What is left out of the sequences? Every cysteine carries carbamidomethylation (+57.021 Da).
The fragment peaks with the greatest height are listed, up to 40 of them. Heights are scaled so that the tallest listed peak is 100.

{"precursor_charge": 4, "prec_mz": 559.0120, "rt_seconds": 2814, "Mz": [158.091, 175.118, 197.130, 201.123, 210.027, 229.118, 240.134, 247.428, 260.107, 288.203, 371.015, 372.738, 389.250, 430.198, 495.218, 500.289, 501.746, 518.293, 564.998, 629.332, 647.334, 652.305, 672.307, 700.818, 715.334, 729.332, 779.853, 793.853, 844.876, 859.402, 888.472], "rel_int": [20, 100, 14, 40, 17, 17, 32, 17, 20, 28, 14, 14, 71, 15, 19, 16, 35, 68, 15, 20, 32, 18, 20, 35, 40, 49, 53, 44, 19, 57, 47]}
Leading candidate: NFHIFYQLLEGGEEETLR with a calcium ion in place of two protons (+37.947 Da) (unlocalised)
How sure: 40%
Fragment annotation:
- y1-NH3, 158.091
- y1, 175.118
- y2, 288.203
- y3, 389.250
- y4, 518.293
- y5, 647.334
- b10 2+, 672.307
- b11 2+, 700.818
- b12 2+, 729.332
- b13 2+, 793.853

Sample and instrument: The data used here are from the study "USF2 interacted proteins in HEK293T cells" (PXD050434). The sample was prepared from Homo sapiens. Sample details: strain: HEK293T; material: cells; genotype: overexpression of GFP-USF2; treatment: GFP-Trap pull-down (bait GFP-USF2); extract: GFP-Trap eluate. The digestion used trypsin. The instrument was Orbitrap Exploris 240, and the fragmentation method was HCD.